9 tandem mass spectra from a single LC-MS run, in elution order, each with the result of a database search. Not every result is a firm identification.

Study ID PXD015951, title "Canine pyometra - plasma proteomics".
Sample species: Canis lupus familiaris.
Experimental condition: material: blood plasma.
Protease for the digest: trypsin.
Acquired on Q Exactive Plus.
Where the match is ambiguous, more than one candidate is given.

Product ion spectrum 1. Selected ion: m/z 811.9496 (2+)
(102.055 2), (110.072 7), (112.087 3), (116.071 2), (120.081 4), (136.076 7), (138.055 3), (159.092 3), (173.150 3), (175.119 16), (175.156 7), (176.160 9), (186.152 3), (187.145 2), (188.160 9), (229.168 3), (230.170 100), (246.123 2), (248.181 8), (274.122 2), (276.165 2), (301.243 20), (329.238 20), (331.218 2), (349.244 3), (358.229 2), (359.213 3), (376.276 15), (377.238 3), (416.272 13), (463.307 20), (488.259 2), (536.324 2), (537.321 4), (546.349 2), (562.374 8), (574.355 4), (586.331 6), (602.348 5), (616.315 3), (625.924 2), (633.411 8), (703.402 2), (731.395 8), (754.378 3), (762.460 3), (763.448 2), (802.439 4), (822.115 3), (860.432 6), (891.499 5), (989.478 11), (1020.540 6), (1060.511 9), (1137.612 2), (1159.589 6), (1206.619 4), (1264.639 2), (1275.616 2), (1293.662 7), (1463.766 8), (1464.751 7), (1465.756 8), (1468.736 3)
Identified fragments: 376.276 -> y1; 463.307 -> y2; 562.374 -> y3; 633.411 -> y4; 762.460 -> y5; 891.499 -> y6; 1020.540 -> y7; 1206.619 -> y8; 1293.662 -> y9; 329.238 -> b1; 416.272 -> b2; 602.348 -> b3; 731.395 -> b4; 860.432 -> b5; 989.478 -> b6; 1060.511 -> b7; 1159.589 -> b8; 301.243 -> a1; 574.355 -> a3; 703.402 -> a4; 802.439 -> p-H2O^2; 102.055 -> imm E; 159.092 -> imm W; 230.170 -> whole tag
Proposed sequence: [+229.1629]-VSWEEEAVSK[+229.1629] picked at isotope +1
Match probability: 99%
Formula: C67[13C]8H118N14[15N]2O23; Residues whose order the peaks leave open: none

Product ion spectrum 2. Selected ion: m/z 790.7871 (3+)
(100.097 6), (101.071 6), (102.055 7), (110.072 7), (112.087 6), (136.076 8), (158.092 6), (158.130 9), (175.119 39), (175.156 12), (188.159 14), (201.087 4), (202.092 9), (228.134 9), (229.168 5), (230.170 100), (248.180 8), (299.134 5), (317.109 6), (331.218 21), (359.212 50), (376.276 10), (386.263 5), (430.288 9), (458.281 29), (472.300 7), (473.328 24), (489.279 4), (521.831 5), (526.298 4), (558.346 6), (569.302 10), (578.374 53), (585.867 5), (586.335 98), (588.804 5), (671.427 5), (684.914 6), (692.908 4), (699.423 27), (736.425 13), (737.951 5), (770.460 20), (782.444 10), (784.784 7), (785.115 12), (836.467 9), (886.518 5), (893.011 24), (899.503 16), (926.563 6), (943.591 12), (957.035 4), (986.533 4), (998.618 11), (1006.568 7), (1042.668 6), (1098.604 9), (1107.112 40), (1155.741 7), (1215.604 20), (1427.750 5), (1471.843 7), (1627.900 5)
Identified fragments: 175.119 -> y1; 489.279 -> y5; 943.591 -> y7; 472.300 -> y7^2; 521.831 -> y8^2; 1155.741 -> y9; 578.374 -> y9^2; 692.908 -> y12^2; 1471.843 -> y13; 736.425 -> y13^2; 836.467 -> y15^2; 957.035 -> y17^2; 1006.568 -> y18^2; 359.212 -> b1; 458.281 -> b2; 586.335 -> b3; 699.423 -> b4; 770.460 -> b5; 899.503 -> b6; 986.533 -> b7; 1215.604 -> b10; 1427.750 -> b12; 893.011 -> b13^2; 158.092 -> y1-NH3; 926.563 -> y7-NH3; 331.218 -> a1; 430.288 -> a2; 558.346 -> a3; 671.427 -> a4; 784.784 -> p-H2O^3; 785.115 -> p-NH3^3; 201.087 -> internal-AE; 228.134 -> internal-VQ; 299.134 -> internal-PGGS; 317.109 -> internal-SGGD; 101.071 -> imm Q; 102.055 -> imm E; 112.087 -> imm R-NH3; 230.170 -> whole tag
Proposed sequence: [+229.1629]-EVQLAESGGDLVK[+229.1629]PGGSLR
Match probability: 75%
Not ruled out: none of these [25%]

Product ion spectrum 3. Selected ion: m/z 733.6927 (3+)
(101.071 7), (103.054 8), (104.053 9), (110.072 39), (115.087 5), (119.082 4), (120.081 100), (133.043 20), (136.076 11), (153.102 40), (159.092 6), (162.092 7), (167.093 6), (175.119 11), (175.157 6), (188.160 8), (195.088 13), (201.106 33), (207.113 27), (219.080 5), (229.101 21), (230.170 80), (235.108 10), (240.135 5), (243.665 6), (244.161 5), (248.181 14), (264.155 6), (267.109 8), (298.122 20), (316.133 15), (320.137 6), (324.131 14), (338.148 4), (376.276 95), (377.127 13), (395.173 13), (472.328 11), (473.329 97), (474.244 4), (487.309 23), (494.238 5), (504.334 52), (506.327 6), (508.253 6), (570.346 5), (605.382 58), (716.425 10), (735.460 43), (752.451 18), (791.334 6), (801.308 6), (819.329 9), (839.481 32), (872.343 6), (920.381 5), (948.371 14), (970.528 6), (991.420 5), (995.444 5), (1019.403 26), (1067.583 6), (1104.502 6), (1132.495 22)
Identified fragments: 376.276 -> y1; 504.334 -> y2; 605.382 -> y3; 752.451 -> y4; 839.481 -> y5; 970.528 -> y6; 1067.583 -> y7; 235.108 -> b2; 819.329 -> b7; 948.371 -> b8; 1019.403 -> b9; 1132.495 -> b10; 487.309 -> y2-NH3; 244.161 -> y2-NH3^2; 377.127 -> b3-H2O; 207.113 -> a2; 791.334 -> a7; 920.381 -> a8; 991.420 -> a9; 1104.502 -> a10; 167.093 -> internal-GH-CO; 195.088 -> internal-GH; 201.106 -> internal-PM-CO; 219.080 -> internal-MS; 229.101 -> internal-PM; 267.109 -> internal-HE; 298.122 -> internal-PMS-H2O; 316.133 -> internal-PMS; 320.137 -> internal-HEA-H2O; 324.131 -> internal-GHE; 338.148 -> internal-HEA; 101.071 -> imm Q; 104.053 -> imm M; 110.072 -> imm H; 120.081 -> imm F; 133.043 -> imm C(cam); 230.170 -> whole tag
Proposed sequence: FSC[+57.0215]MVGHEALPMSFTQK[+229.1629]
Match probability: 99%
Formula: C94[13C]4H152N23[15N]O27S3; Residues whose order the peaks leave open: F1-S2, C3-H7

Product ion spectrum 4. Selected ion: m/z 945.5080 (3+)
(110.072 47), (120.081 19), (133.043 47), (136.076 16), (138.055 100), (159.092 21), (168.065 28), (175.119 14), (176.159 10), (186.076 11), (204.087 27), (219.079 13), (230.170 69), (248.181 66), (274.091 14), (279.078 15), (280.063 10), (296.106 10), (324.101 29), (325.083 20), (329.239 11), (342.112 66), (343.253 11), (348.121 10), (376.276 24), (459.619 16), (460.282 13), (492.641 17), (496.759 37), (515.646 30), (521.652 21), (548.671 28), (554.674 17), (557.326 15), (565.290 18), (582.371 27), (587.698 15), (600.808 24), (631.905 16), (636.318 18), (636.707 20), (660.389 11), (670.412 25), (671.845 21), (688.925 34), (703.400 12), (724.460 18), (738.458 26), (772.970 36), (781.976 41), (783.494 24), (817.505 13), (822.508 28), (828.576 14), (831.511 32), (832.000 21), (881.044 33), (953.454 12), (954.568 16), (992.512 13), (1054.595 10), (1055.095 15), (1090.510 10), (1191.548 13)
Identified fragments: 342.112 -> y2; 343.253 -> b1; 828.576 -> b4; 582.371 -> b7^2; 631.905 -> b8^2; 688.925 -> b9^2; 738.458 -> b10^2; 781.976 -> b11^2; 831.511 -> b12^2; 881.044 -> b13^2; 954.568 -> b14^2; 1054.595 -> b16^2; 324.101 -> y2-H2O; 772.970 -> b11-H2O^2; 822.508 -> b12-H2O^2; 348.121 -> internal-M[+15.9949]AE; 110.072 -> imm H; 133.043 -> imm C(cam); 136.076 -> imm Y; 230.170 -> whole tag; 1055.095 -> b16^2 13C
Proposed sequence: [+229.1629]-LAGK[+229.1629]PTHVNVSVVM[+15.9949]AEVDGIC[+57.0215]Y picked at isotope +1
Match probability: 99%
Formula: C119[13C]8H207N29[15N]2O37S2; Residues whose order the peaks leave open: A2-K4, P5-H7, A15-E16, V17-I20, C21-Y22

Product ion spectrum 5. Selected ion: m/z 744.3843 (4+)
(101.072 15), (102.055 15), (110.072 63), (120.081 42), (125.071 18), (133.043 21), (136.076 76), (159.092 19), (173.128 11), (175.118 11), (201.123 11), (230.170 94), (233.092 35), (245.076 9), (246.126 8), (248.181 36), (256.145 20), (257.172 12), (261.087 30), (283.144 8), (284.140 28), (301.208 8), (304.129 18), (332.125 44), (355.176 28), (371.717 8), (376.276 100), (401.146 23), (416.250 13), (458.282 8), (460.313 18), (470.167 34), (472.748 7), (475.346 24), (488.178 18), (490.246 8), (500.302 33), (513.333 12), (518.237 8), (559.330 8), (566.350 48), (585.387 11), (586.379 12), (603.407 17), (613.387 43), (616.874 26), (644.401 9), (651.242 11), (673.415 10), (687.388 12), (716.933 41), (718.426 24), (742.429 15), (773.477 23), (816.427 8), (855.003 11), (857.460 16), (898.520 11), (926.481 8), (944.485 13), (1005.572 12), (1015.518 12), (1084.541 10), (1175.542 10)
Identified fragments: 376.276 -> y1; 475.346 -> y2; 603.407 -> y3; 718.426 -> y4; 1005.572 -> y7; 301.208 -> b1; 500.302 -> b4; 613.387 -> b5; 742.429 -> b6; 857.460 -> b7; 944.485 -> b8; 1015.518 -> b9; 1175.542 -> b10; 585.387 -> y3-H2O; 586.379 -> y3-NH3; 926.481 -> b8-H2O; 355.176 -> internal-PWA; 518.237 -> internal-PWAY; 101.072 -> imm Q; 102.055 -> imm E; 133.043 -> imm C(cam); 136.076 -> imm Y; 159.092 -> imm W; 230.170 -> whole tag
Proposed sequence: [+229.1629]-AAAGIEDSAC[+57.0215]IPWAYYSTVDQVK[+229.1629] picked at isotope +1
Match probability: 99%
Formula: C128[13C]8H207N29[15N]2O41S; Residues whose order the peaks leave open: A2-G4, I11-Y16, S17-V19

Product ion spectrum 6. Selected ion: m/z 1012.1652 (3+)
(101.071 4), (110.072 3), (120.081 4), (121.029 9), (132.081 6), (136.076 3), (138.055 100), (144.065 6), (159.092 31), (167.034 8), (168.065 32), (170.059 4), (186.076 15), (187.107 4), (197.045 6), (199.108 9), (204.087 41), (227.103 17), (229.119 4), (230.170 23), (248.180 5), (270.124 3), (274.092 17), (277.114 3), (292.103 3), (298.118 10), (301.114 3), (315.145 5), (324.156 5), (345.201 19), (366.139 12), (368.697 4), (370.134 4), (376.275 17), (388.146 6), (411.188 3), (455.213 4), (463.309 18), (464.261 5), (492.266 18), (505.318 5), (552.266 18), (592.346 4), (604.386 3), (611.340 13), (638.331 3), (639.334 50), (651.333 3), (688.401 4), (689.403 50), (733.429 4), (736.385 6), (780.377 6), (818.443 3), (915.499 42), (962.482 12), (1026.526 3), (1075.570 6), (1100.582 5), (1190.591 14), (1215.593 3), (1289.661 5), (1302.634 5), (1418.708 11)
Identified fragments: 376.275 -> y1; 463.309 -> y2; 592.346 -> y3; 689.403 -> y4; 818.443 -> y5; 915.499 -> y6; 1100.582 -> y8; 1215.593 -> y9; 1302.634 -> y10; 345.201 -> b1; 492.266 -> b2; 639.334 -> b3; 736.385 -> b4; 962.482 -> b6; 1075.570 -> b7; 1190.591 -> b8; 1289.661 -> b9; 1418.708 -> b10; 1026.526 -> y7-NH3; 611.340 -> a3; 199.108 -> internal-PE-CO; 227.103 -> internal-PE; 229.119 -> internal-ID; 301.114 -> internal-N[+0.9840]GQ; 315.145 -> internal-WQ; 324.156 -> internal-PPE; 388.146 -> internal-QSN[+0.9840]G; 455.213 -> internal-PEID; 552.266 -> internal-PPEID; 651.333 -> internal-PPEIDV; 101.071 -> imm Q; 120.081 -> imm F; 159.092 -> imm W; 230.170 -> whole tag
Proposed sequence: [+229.1629]-DFFPPEIDVEWQSN[+0.9840]GQPEPESK[+229.1629]
Match probability: 98%
Formula: C132[13C]8H202N28[15N]2O45; Residues whose order the peaks leave open: P5-E6, W11-Q12, G15-Q16

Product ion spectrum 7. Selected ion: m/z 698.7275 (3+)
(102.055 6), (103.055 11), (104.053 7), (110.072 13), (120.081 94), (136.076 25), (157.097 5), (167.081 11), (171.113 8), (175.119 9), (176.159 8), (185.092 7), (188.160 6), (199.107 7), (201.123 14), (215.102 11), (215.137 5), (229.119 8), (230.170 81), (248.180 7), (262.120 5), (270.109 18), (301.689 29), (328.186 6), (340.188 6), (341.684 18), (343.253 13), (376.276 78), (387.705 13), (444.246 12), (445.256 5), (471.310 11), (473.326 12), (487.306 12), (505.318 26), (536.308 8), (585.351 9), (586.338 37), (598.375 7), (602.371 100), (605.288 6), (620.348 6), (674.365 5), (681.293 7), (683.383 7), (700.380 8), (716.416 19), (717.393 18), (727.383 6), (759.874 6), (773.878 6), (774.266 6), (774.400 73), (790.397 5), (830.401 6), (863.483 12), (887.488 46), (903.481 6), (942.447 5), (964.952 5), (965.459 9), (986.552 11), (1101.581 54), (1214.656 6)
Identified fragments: 376.276 -> y1; 505.318 -> y2; 602.371 -> y3; 301.689 -> y3^2; 716.416 -> y4; 863.483 -> y5; 343.253 -> b1; 471.310 -> b2; 586.338 -> b3; 790.397 -> b5; 903.481 -> b6; 487.306 -> y2-H2O; 171.113 -> internal-GL; 201.123 -> internal-DL-CO; 215.102 -> internal-VD; 229.119 -> internal-DL; 262.120 -> internal-FN; 328.186 -> internal-LVD; 102.055 -> imm E; 104.053 -> imm M; 120.081 -> imm F; 230.170 -> whole tag
Proposed sequence: [+229.1629]-LQDM[+15.9949]GLVDLFNPEK[+229.1629] picked at isotope +1
Match probability: 55%
Not ruled out: [+229.1629]-LQDMGLVDLFNP[+15.9949]EK[+229.1629] picked at isotope +1 [35%]
Same sequence; the site is what is uncertain.

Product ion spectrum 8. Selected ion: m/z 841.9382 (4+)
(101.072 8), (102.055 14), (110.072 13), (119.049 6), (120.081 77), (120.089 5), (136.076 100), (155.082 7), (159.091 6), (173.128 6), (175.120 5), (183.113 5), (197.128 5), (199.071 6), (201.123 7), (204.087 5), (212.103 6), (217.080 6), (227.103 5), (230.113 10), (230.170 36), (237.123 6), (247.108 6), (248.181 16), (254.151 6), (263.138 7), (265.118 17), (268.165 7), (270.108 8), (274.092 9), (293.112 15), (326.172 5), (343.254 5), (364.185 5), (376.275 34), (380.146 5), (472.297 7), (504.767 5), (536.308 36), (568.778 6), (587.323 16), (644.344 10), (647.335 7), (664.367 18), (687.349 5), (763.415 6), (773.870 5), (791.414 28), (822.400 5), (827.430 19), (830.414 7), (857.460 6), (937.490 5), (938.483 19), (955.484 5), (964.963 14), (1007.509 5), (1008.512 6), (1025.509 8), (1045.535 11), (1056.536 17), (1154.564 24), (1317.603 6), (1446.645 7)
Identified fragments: 376.275 -> y1; 536.308 -> y2; 664.367 -> y3; 827.430 -> y4; 955.484 -> y5; 1056.536 -> y6; 343.254 -> b1; 472.297 -> b2; 587.323 -> b3; 644.344 -> b4; 791.414 -> b5; 938.483 -> b6; 1025.509 -> b7; 1154.564 -> b8; 1317.603 -> b9; 1446.645 -> b10; 647.335 -> y3-NH3; 1007.509 -> b7-H2O; 763.415 -> a5; 173.128 -> internal-TV-CO; 183.113 -> internal-TV-H2O; 199.071 -> internal-SE-H2O; 201.123 -> internal-TV; 212.103 -> internal-TQ-H2O; 217.080 -> internal-SE; 230.113 -> internal-TQ; 237.123 -> internal-TY-CO; 247.108 -> internal-TY-H2O; 263.138 -> internal-YV; 265.118 -> internal-TY; 293.112 -> internal-EY; 364.185 -> internal-TYV; 380.146 -> internal-SEY; 101.072 -> imm Q; 102.055 -> imm E; 120.081 -> imm F; 136.076 -> imm Y; 230.170 -> whole tag; 1008.512 -> b7-H2O 13C
Proposed sequence: [+229.1629]-IEN[+0.9840]GFFSEYELTYVLATVTQYQC[+57.0215]K[+229.1629] picked at isotope +2
Match probability: 90%
Formula: C149[13C]8H234N30[15N]2O47S; Residues whose order the peaks leave open: L11-V18

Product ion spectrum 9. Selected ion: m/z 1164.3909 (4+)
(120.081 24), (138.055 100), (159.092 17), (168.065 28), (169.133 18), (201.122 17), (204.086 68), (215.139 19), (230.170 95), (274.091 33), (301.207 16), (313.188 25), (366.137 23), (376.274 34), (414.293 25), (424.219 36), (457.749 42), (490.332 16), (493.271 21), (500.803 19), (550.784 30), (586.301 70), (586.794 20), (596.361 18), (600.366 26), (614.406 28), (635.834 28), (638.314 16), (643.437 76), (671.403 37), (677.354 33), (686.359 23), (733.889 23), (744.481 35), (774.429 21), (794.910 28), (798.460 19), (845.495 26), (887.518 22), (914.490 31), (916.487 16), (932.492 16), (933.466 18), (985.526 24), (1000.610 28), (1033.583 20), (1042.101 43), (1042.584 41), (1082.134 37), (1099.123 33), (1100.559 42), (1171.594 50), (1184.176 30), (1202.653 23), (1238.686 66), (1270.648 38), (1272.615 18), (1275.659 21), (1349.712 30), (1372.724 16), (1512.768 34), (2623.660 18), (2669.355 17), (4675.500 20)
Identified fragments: 376.274 -> y1; 596.361 -> y3; 1042.584 -> y7; 1238.686 -> y9; 1042.101 -> y14^2; 1099.123 -> y15^2; 1184.176 -> y17^2; 301.207 -> b1; 414.293 -> b2; 600.366 -> b3; 671.403 -> b4; 914.490 -> b6; 985.526 -> b7; 1100.559 -> b8; 1171.594 -> b9; 1270.648 -> b10; 1033.583 -> y14-NH3^2; 120.081 -> imm F; 159.092 -> imm W; 230.170 -> whole tag
Proposed sequence: [+229.1629]-AIWANEADAVTLDAGLVFEAGLNPYNLK[+229.1629]PVVAEFYGK[+229.1629] picked at isotope +1
Match probability: 90%
Formula: C209[13C]12H337N46[15N]3O60; Residues whose order the peaks leave open: N5-E6, T11-A20, G21-L22, P24-K28, P29-V30, V31-F34, Y35-G36